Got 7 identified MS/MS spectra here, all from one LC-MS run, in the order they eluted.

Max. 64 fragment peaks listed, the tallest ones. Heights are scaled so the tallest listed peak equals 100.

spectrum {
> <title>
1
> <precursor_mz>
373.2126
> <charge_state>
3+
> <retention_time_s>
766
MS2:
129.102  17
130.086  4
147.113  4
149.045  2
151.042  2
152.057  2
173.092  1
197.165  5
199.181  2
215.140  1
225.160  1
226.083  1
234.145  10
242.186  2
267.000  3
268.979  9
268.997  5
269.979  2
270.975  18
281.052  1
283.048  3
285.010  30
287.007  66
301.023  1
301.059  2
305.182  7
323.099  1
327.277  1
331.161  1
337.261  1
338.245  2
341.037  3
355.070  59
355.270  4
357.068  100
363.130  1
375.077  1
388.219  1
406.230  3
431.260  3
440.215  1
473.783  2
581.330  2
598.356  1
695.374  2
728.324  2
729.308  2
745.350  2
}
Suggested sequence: KIIENNTASK
Estimated probability: 0.90
Modifications: none; Monoisotopic mass: 1116.6139 Da; Intensity explained: 16%; Protein match: Probable ATP-dependent RNA helicase DDX60 (DDX60, Q8IY21)
Ions assigned: {"y1-H2O": 129.102, "y2": 234.145, "y3": 305.182, "y1": 147.113, "y1-NH3": 130.086, "b3": 355.270, "y4": 406.230, "b5-NH3": 581.330, "b2": 242.186, "b6-NH3": 695.374, "y7-H2O": 745.350, "b3-NH3": 338.245, "b5": 598.356, "a3": 327.277, "y4-H2O": 388.219, "b2-NH3": 225.160, "b3-H2O": 337.261}

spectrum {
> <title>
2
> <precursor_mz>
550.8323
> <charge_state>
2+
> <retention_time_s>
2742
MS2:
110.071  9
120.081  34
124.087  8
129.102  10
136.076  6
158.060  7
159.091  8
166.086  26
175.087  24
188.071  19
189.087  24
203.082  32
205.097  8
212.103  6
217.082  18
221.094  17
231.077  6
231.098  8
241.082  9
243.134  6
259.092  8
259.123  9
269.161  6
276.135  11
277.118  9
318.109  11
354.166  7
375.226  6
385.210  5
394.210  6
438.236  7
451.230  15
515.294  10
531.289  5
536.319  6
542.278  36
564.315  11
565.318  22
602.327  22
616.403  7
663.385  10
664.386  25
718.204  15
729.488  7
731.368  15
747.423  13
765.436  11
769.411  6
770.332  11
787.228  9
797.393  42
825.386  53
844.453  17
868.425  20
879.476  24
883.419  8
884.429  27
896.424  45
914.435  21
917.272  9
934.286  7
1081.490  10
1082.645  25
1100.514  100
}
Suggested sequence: EEIIIKKEV
Estimated probability: 0.90
Modifications: none; Monoisotopic mass: 1099.6489 Da; Intensity explained: 5%; Protein match: Zinc finger CCCH domain-containing protein 13 (ZC3H13, Q5T200)
Ions assigned: {"b2-H2O": 241.082, "a2": 231.098, "b2": 259.092, "y5": 616.403, "y6": 729.488, "b3-H2O": 354.166, "y3": 375.226}

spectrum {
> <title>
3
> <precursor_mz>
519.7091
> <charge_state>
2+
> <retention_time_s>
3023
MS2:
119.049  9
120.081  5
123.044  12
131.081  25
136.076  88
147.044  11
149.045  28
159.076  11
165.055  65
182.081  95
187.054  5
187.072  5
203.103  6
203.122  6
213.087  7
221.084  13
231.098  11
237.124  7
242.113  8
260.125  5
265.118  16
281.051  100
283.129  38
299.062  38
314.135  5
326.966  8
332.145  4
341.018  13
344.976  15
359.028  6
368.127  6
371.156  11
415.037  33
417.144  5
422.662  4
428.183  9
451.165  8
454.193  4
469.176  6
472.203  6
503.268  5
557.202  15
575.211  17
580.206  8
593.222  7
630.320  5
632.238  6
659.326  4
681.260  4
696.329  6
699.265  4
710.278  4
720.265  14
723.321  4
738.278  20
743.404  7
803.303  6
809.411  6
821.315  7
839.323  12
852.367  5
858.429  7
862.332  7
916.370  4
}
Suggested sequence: SATETCYTY
Estimated probability: 0.99
Modifications: none; Monoisotopic mass: 1037.4012 Da; Intensity explained: 45%; Protein match: Immunoglobulin J chain (JCHAIN, P01591)
Ions assigned: {"y1": 182.081, "imm Y": 136.076, "y2": 283.129, "a2": 131.081, "b7-H2O": 738.278, "b6-H2O": 575.211, "y2-H2O": 265.118, "b8-H2O": 839.323, "b2": 159.076, "b4-H2O": 371.156, "internal-TE": 231.098, "y3-H2O": 428.183, "b3-H2O": 242.113, "internal-TE-H2O": 213.087, "y7-H2O": 862.332, "b6": 593.222, "internal-TCY": 368.127, "y5-H2O": 632.238, "internal-TCYT": 469.176, "internal-TE-CO": 203.103, "b5-H2O": 472.203, "b3": 260.125, "internal-TET-H2O": 314.135, "internal-TET": 332.145}

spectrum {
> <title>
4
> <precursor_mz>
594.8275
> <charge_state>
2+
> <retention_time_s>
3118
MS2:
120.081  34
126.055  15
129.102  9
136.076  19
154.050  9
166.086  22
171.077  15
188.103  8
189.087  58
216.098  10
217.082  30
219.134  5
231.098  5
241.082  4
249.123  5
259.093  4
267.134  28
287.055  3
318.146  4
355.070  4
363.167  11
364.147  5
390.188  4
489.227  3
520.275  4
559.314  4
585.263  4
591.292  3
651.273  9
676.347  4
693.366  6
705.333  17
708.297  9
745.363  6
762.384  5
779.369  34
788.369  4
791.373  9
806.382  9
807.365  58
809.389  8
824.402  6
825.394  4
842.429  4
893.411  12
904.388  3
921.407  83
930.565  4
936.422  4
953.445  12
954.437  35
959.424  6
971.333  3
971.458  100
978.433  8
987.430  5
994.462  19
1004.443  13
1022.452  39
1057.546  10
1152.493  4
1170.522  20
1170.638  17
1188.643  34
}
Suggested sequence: EEIDKNLKSL
Estimated probability: 0.90
Modifications: none; Monoisotopic mass: 1187.6398 Da; Intensity explained: 8%; Protein match: Calcineurin-binding protein cabin-1 (CABIN1, Q9Y6J0)
Ions assigned: {"precursor": 1188.643, "b9": 1057.546, "y2": 219.134, "a2": 231.098, "b7": 842.429, "b2": 259.093, "b2-H2O": 241.082, "b9-H2O 2+": 520.275, "b7-NH3": 825.394, "y8": 930.565}
Looks chimeric with: SEYDRGVNTF, 2+, precursor 594.27. Ions: y1 166.086, b2 217.082, y2 267.134, b5 651.273, y6 693.366, b6 708.297, b7 807.365, b8 921.407, y8 971.458, b9 1022.452

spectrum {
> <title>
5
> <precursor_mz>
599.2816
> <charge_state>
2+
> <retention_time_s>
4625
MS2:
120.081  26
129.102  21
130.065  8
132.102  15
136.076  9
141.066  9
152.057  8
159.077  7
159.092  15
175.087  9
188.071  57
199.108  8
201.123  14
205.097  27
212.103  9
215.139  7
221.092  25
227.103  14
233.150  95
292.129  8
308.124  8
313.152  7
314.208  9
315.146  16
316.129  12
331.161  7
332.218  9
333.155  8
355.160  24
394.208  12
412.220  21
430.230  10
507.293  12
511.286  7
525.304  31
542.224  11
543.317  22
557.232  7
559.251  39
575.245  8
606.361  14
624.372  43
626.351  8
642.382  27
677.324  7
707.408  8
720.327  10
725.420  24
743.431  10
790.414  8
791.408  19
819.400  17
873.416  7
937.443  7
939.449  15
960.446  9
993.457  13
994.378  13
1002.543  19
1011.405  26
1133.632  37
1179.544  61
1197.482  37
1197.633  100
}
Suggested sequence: RESFEAVSSW
Estimated probability: 0.90
Modifications: none; Monoisotopic mass: 1196.5462 Da; Intensity explained: 11%; Protein match: Ras-related protein Rab-23 (RAB23, Q9ULC3)
Ions assigned: {"y1": 205.097, "imm F": 120.081, "a7": 791.408, "b7": 819.400, "imm W": 159.092, "b9": 993.457, "b6": 720.327, "y2": 292.129}

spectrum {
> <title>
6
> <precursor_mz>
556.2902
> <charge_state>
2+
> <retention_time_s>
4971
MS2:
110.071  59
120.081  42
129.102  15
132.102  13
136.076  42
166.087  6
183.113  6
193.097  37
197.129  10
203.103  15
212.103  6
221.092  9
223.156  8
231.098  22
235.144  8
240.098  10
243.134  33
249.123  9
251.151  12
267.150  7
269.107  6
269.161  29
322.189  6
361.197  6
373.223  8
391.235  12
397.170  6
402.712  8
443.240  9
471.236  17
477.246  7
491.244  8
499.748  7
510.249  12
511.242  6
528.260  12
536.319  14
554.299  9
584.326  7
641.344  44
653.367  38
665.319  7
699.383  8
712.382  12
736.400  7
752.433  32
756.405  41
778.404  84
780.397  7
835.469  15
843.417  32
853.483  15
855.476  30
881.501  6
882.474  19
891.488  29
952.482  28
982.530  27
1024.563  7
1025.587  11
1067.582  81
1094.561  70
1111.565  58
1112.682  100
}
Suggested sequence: GYLHIQMHL
Estimated probability: 0.99
Modifications: none; Monoisotopic mass: 1110.5644 Da; Intensity explained: 37%; Protein match: Protein sel-1 homolog 3 (SEL1L3, Q68CR1)
Ions assigned: {"y6": 778.404, "imm H": 110.071, "precursor": 1111.565, "y5": 641.344, "imm Y": 136.076, "a2": 193.097, "b7": 843.417, "y2": 269.161, "y7": 891.488, "b4": 471.236, "y1": 132.102, "y2-H2O": 251.151, "b6": 712.382, "y4-H2O": 510.249, "y4": 528.260, "a4": 443.240, "b2": 221.092}

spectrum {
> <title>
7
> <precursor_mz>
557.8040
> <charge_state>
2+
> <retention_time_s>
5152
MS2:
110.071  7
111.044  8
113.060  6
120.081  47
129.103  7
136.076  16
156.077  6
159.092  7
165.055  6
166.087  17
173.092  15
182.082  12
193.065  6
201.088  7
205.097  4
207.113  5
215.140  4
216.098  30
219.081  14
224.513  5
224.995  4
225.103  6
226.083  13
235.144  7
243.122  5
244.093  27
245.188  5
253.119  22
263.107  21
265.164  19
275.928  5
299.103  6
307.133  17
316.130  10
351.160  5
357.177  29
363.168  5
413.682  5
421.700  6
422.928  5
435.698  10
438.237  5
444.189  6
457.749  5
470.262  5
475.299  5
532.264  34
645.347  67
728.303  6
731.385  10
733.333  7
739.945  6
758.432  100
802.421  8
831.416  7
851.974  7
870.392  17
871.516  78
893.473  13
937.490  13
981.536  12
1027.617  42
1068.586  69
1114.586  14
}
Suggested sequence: NELLLNRGW
Estimated probability: 0.99
Modifications: none; Monoisotopic mass: 1113.5931 Da; Intensity explained: 40%; Protein match: Amino acid transporter heavy chain SLC3A1 (SLC3A1, Q07837)
Ions assigned: {"y6": 758.432, "y7": 871.516, "y5": 645.347, "y4": 532.264, "a2": 216.098, "b3": 357.177, "b2": 244.093, "b2-H2O": 226.083, "imm W": 159.092, "b4": 470.262, "y1": 205.097}

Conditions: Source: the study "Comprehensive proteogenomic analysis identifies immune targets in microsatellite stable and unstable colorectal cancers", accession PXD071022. Species: Homo sapiens. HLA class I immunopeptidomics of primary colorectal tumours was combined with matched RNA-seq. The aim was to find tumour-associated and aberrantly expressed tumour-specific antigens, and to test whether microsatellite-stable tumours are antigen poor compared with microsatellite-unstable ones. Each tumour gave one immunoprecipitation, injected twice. The sample: material: primary tumor tissue (sigmoid colon); clinical group: colon adenocarcinoma; extract: HLA class I peptides (W6/32 immunoprecipitation). The experiment did not involve protease digestion of the sample. What were the spectra measured on? Orbitrap Ascend.